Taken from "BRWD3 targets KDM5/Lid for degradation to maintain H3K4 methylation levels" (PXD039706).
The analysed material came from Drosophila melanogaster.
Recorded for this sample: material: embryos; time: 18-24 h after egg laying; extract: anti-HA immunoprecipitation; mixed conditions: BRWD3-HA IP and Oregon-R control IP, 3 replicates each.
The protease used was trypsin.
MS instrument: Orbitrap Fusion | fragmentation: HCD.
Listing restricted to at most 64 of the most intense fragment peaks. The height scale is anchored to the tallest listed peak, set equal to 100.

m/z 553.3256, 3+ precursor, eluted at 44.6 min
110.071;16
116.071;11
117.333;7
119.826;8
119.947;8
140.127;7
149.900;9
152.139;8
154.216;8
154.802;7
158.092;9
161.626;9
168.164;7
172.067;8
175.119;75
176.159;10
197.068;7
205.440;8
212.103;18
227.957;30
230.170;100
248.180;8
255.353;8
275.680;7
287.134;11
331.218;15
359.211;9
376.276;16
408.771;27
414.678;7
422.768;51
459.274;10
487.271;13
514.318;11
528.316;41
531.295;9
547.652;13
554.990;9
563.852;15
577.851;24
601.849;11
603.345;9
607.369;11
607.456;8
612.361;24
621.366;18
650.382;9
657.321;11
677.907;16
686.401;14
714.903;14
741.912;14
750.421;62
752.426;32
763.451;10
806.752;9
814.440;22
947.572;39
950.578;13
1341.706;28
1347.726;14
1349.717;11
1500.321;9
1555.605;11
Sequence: [TMT6plex]-EQK[TMT6plex]PNVSLER, 0.99
PTMs: a TMT 6/10/11-plex tag on the N-terminus and a TMT 6/10/11-plex tag on K3
Monoisotopic mass: 1656.9565 Da
Mass error: -0.9 ppm
Matched intensity: 43%
Backbone bonds with an ion: 8 of 9
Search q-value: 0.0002
Protein's organism: Drosophila melanogaster
Annotation:
158.092: y1-NH3
175.119: y1
230.170: whole tag
287.134: y2-NH3
331.218: a1
359.211: b1
422.768: b3++
459.274: a2
487.271: b2
528.316: b5++
547.652: precursor-NH3+++
577.851: b6++
603.345: y5
612.361: b7-H2O++
621.366: b7++
650.382: y9++
677.907: b8++
814.440: y7